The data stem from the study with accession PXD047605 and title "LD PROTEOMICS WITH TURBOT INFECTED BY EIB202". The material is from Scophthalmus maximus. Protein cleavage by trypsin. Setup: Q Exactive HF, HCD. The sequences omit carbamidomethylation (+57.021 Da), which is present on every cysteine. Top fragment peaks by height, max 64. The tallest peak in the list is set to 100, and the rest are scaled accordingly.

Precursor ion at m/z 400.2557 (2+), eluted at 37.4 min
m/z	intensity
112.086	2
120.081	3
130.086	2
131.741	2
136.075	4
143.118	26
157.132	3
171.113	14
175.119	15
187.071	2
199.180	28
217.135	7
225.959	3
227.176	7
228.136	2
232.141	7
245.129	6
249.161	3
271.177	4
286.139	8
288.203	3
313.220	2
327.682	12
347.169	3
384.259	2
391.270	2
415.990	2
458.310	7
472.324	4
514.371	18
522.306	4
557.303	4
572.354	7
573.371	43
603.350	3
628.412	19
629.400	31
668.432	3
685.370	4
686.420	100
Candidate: IGDLLLR
Match confidence: 0.80
Other candidates: LGDLILR (0.10)
Mass alone cannot separate the I and L versions.
Precursor neutral mass: 798.497 Da
Assigned peaks (top candidate): R-NH3 immonium (112.086), a2 (143.118), b2 (171.113), y1 (175.119), int(LL-CO) (199.180), int(LL) (227.176), y2-NH3 (271.177), b3 (286.139), y2 (288.203), y3-NH3 (384.259), y4 (514.371), y5 (629.400), y6 (686.420)